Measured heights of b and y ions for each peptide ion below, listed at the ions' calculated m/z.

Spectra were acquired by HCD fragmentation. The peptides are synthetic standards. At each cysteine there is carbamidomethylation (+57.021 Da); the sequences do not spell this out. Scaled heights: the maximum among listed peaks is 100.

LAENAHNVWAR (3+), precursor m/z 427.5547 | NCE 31
175.119 28.0% y1 | 185.128 24.0% b2 | 246.156 16.0% y2 | 391.706 57.0% y6++ | 427.225 19.0% y7++ | 432.235 44.0% y3 |
484.246 25.0% y8++ | 531.304 26.0% y4 | 548.768 24.0% y9++ | 584.286 68.0% y10++ | 645.347 100.0% y5 | 782.406 56.0% y6 |
853.443 22.0% y7 | 967.486 19.0% y8

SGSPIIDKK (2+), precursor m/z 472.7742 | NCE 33
145.061 61.0% b2 | 147.113 22.0% y1 | 232.093 31.0% b3 | 275.208 73.0% y2 | 308.705 2.0% y5++ | 329.146 4.0% b4 |
357.231 98.0% y6++ | 390.235 31.0% y3 | 400.747 21.0% y7++ | 429.258 4.0% y8++ | 442.230 6.0% b5 | 503.319 67.0% y4 |
555.314 1.0% b6 | 616.403 39.0% y5 | 713.456 100.0% y6 | 800.488 12.0% y7 | 857.509 8.0% y8

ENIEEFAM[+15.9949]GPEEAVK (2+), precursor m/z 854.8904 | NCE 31
147.113 16.0% y1 | 244.093 100.0% b2 | 246.181 10.0% y2 | 317.218 17.0% y3 | 357.177 23.0% b3 | 446.261 13.0% y4 |
474.229 2.0% y9++ | 486.219 11.0% b4 | 547.763 3.0% y10++ | 615.262 7.0% b5 | 672.356 22.0% y6 | 729.378 75.0% y7 |
762.330 3.0% b6 | 833.368 4.0% b7 | 876.413 35.0% y8 | 947.450 52.0% y9 | 1037.424 1.0% b9 | 1094.519 43.0% y10 |
1223.561 27.0% y11 | 1352.604 26.0% y12 | 1465.688 4.0% y13

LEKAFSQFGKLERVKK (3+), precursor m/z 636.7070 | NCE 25
147.113 30.4% y1 | 243.134 33.9% b2 | 275.208 5.4% y2 | 371.229 8.9% b3 | 442.266 16.1% b4 | 479.314 5.4% y8++ |
530.377 5.4% y4 | 552.848 3.6% y9++ | 568.809 7.1% b10++ | 625.351 16.1% b11++ | 659.420 8.9% y5 | 660.393 21.4% y11++ |
733.928 46.4% y12++ | 769.446 100.0% y13++ | 772.504 12.5% y6 | 817.457 12.5% b14++ | 833.494 96.4% y14++ | 881.504 17.9% b15++ |
898.015 35.7% y15++ | 957.620 5.4% y8

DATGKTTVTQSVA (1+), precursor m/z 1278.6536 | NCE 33
187.071 11.0% b2 | 288.119 23.0% b3 | 345.140 17.0% b4 | 404.214 4.0% y4 | 473.235 48.0% b5 | 505.262 4.0% y5 |
574.283 100.0% b6 | 675.331 67.0% b7 | 774.399 92.0% b8 | 806.425 4.0% y8 | 875.447 24.0% b9 | 934.520 6.0% y9 |
991.542 10.0% y10 | 1003.505 28.0% b10 | 1090.537 23.0% b11 | 1092.589 6.0% y11 | 1163.627 8.0% y12 | 1189.606 21.0% b12

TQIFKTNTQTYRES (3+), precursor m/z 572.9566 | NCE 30
106.050 4.0% y1 | 230.114 100.0% b2 | 328.156 3.0% y5++ | 343.198 12.0% b3 | 391.194 9.0% y3 | 467.753 2.0% b8++ |
550.254 2.0% y9++ | 554.257 19.0% y4 | 614.302 39.0% y10++ | 618.361 2.0% b5 | 655.305 49.0% y5 | 687.836 60.0% y11++ |
719.409 1.0% b6 | 744.378 74.0% y12++ | 783.363 17.0% y6 | 808.407 3.0% y13++ | 833.452 4.0% b7 | 884.411 10.0% y7 |
934.499 2.0% b8 | 998.454 12.0% y8 | 1099.501 28.0% y9 | 1227.596 8.0% y10

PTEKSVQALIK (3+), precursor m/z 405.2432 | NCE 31
147.113 100.0% y1 | 187.144 4.0% y3++ | 199.108 16.0% b2 | 260.197 48.0% y2 | 272.142 6.0% b5++ | 321.676 6.0% b6++ |
328.150 9.0% b3 | 336.226 2.0% y6++ | 373.281 20.0% y3 | 385.706 7.0% b7++ | 421.224 28.0% b8++ | 443.790 37.0% y8++ |
444.318 43.0% y4 | 456.245 14.0% b4 | 477.766 9.0% b9++ | 508.311 10.0% y9++ | 543.277 9.0% b5 | 558.835 59.0% y10++ |
572.377 34.0% y5 | 642.346 4.0% b6 | 671.445 14.0% y6 | 758.477 50.0% y7 | 770.404 4.0% b7 | 841.441 21.0% b8 |
886.572 20.0% y8 | 954.525 11.0% b9 | 1015.615 2.0% y9

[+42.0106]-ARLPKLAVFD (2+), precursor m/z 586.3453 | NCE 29
270.156 17.0% b2 | 281.113 98.0% y2 | 304.698 3.0% b5++ | 361.240 7.0% b6++ | 380.182 13.0% y3 | 383.240 43.0% b3 |
396.758 39.0% b7++ | 446.292 100.0% b8++ | 451.219 7.0% y4 | 480.293 7.0% b4 | 519.827 58.0% b9++ | 564.303 3.0% y5 |
608.388 38.0% b5 | 721.472 30.0% b6 | 789.451 4.0% y7 | 792.509 49.0% b7 | 891.577 58.0% b8 | 902.535 3.0% y8

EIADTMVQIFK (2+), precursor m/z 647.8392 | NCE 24
147.113 11.0% y1 | 243.134 34.0% b2 | 294.181 23.0% y2 | 314.171 5.0% b3 | 407.265 13.0% y3 | 429.198 4.0% b4 |
433.744 3.0% y7++ | 491.257 2.0% y8++ | 526.776 6.0% y9++ | 530.246 4.0% b5 | 535.324 28.0% y4 | 583.318 2.0% y10++ |
634.392 36.0% y5 | 661.286 3.0% b6 | 760.355 3.0% b7 | 765.433 37.0% y6 | 866.480 41.0% y7 | 888.413 2.0% b8 |
981.507 45.0% y8 | 1001.497 3.0% b9 | 1052.544 100.0% y9

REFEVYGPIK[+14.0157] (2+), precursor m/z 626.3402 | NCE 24
161.128 100.0% y1 | 286.151 15.0% b2 | 371.265 17.0% y3 | 428.287 25.0% y4 | 441.211 8.0% b7++ | 489.738 7.0% b8++ |
562.262 42.0% b4 | 591.350 7.0% y5 | 661.330 21.0% b5 | 690.419 49.0% y6 | 824.394 27.0% b6 | 881.415 64.0% b7 |
966.529 19.0% y8 | 1091.552 85.0% b9 | 1095.572 24.0% y9

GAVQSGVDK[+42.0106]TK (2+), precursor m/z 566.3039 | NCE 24
129.066 3.0% b2 | 147.113 4.0% y1 | 228.134 53.0% b3 | 248.160 6.0% y2 | 356.193 11.0% b4 | 418.266 6.0% y3 |
443.225 12.0% b5 | 452.740 33.0% y8++ | 500.246 2.0% b6 | 502.275 29.0% y9++ | 533.293 22.0% y4 | 537.793 2.0% y10++ |
599.315 4.0% b7 | 632.361 8.0% y5 | 689.383 49.0% y6 | 776.415 100.0% y7 | 884.447 3.0% b9 | 904.473 42.0% y8 |
985.495 3.0% b10 | 1003.542 4.0% y9